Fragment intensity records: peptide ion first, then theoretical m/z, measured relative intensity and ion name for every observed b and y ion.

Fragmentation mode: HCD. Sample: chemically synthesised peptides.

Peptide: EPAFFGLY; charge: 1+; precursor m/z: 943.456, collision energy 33
182.081	37	y1
227.103	26	b2
295.165	29	y2
298.140	63	b3
445.208	100	b4
499.255	24	y4
592.277	34	b5
649.298	55	b6
762.382	42	b7

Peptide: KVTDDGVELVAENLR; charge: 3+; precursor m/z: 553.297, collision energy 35
175.119	9	y1
288.203	3	y2
301.666	2	y5^2+
329.218	2	b3
351.201	2	y6^2+
358.185	2	b7^2+
402.246	14	y3
422.706	2	b8^2+
444.245	3	b4
531.289	30	y4
559.272	4	b5
602.326	100	y5
616.294	15	b6
701.394	43	y6
715.362	19	b7
814.478	14	y7
844.405	42	b8
943.521	6	y8
957.489	18	b9
1056.557	1	b10

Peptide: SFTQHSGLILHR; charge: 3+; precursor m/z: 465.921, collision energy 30
156.593	2	y2^2+
175.119	49	y1
213.135	10	y3^2+
235.108	27	b2
269.677	12	y4^2+
312.178	41	y2
336.155	2	b3
398.245	6	y7^2+
425.262	99	y3
466.775	91	y8^2+
530.804	6	y9^2+
538.346	52	y4
581.328	100	y10^2+
601.273	3	b5
651.430	9	y5
654.862	15	y11^2+
708.452	35	y6
745.326	12	b7
795.484	78	y7
858.410	28	b8
932.542	43	y8
971.495	6	b9

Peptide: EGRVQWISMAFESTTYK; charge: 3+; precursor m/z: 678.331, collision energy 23
378.693	25	b6^2+
435.235	25	b7^2+
478.751	25	b8^2+
579.790	50	b10^2+
599.304	50	y5
728.346	50	y6
756.379	75	b6
869.463	50	b7
875.415	100	y7
946.452	100	y8
956.495	25	b8
1164.524	75	y10

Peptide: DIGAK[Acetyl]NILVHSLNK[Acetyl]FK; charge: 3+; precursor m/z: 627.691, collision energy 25
229.118	10	b2
286.140	3	b3
564.332	1	y9^2+
677.896	9	y11^2+
762.948	13	y12^2+
778.446	2	y6
798.467	6	y13^2+
826.978	100	y14^2+
915.505	3	y7
1014.573	1	y8

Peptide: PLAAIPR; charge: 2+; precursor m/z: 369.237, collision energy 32
175.119	7	y1
211.144	16	b2
272.172	16	y2
282.181	5	b3
353.218	4	b4
385.256	5	y3
456.293	20	y4
527.330	100	y5
640.414	58	y6

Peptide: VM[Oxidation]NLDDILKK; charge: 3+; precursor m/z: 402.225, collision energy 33
147.113	100	y1
194.650	5	y3^2+
247.111	49	b2
251.192	14	y4^2+
275.208	92	y2
308.705	6	y5^2+
361.154	51	b3
388.292	94	y3
422.761	6	y7^2+
474.238	21	b4
479.782	6	y8^2+
501.376	32	y4
553.300	12	y9^2+
589.265	5	b5
616.403	36	y5
704.292	8	b6
731.430	66	y6
844.514	24	y7
958.557	8	y8

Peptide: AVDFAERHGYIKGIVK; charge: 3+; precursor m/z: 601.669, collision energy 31
147.113	20	y1
171.113	18	b2
246.181	7	y2
286.140	13	b3
416.287	5	y4
433.208	3	b4
439.279	3	y8^2+
463.728	4	b8^2+
492.238	3	b9^2+
544.382	3	y5
573.770	2	b10^2+
585.859	5	y10^2+
650.380	7	y11^2+
685.899	18	y12^2+
694.359	9	b12^2+
722.870	5	b13^2+
759.433	27	y13^2+
779.412	6	b14^2+
789.389	2	b7
816.946	100	y14^2+
828.946	9	b15^2+
866.481	5	y15^2+
877.551	2	y8

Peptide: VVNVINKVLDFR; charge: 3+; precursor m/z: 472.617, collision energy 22
199.144	34	b2
275.653	1	y4^2+
313.187	9	b3
322.187	30	y2
384.242	4	b7^2+
412.255	3	b4
433.777	2	b8^2+
437.214	5	y3
446.256	4	y7^2+
502.798	17	y8^2+
550.298	8	y4
552.332	10	y9^2+
609.354	100	y10^2+
649.367	2	y5
658.888	18	y11^2+
767.477	1	b7
866.546	1	b8
891.505	1	y7

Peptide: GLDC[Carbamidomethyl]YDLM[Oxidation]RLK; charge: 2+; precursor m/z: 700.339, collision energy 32
147.113	31	y1
171.113	100	b2
260.197	17	y2
286.140	57	b3
416.298	34	y3
446.170	20	b4
477.758	9	y7^2+
557.773	97	y8^2+
563.333	31	y4
570.744	6	b9^2+
609.234	9	b5
615.286	91	y9^2+
671.828	14	y10^2+
676.417	60	y5
724.261	14	b6
791.444	83	y6
837.345	6	b7
954.508	71	y7
1114.538	31	y8
1140.481	11	b9
1229.565	46	y9
1253.565	6	b10

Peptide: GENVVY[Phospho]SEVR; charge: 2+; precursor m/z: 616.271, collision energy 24
175.119	3	y1
187.071	9	b2
274.187	3	y2
301.114	27	b3
400.183	28	b4
416.684	4	y6^2+
466.218	4	y7^2+
490.262	10	y4
499.251	9	b5
523.239	15	y8^2+
733.292	60	y5
742.281	3	b6
832.360	100	y6
931.428	20	y7
1045.471	8	y8